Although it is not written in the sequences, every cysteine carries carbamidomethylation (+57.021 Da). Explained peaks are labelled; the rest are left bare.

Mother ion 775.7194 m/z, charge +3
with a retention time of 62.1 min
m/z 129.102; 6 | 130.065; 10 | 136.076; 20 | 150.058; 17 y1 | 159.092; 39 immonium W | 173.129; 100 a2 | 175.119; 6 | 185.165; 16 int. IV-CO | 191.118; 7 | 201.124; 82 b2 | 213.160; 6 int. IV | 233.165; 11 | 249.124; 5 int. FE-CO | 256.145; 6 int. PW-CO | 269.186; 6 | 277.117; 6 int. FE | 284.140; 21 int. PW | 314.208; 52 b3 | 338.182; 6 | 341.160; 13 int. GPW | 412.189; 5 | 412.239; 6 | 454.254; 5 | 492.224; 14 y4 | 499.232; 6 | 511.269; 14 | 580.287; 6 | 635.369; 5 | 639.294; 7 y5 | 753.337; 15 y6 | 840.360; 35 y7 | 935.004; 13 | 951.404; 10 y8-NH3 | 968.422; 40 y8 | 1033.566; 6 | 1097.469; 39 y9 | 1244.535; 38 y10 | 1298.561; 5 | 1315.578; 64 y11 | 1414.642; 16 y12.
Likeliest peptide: SIIVSAGPWVAFEQSNFRGEM (confidence 99%)
Precursor error: +4.5 ppm; Matched intensity: 82%; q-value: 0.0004; From protein: Beta-crystallin B1 (CRYBB1, P53674); Organism: Homo sapiens

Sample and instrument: Taxon: Homo sapiens. The sample: material: lens fiber cells; extract: urea-insoluble fraction; lens region: inner nucleus. Cleaved with trypsin. How were the spectra acquired? On Q Exactive, using HCD.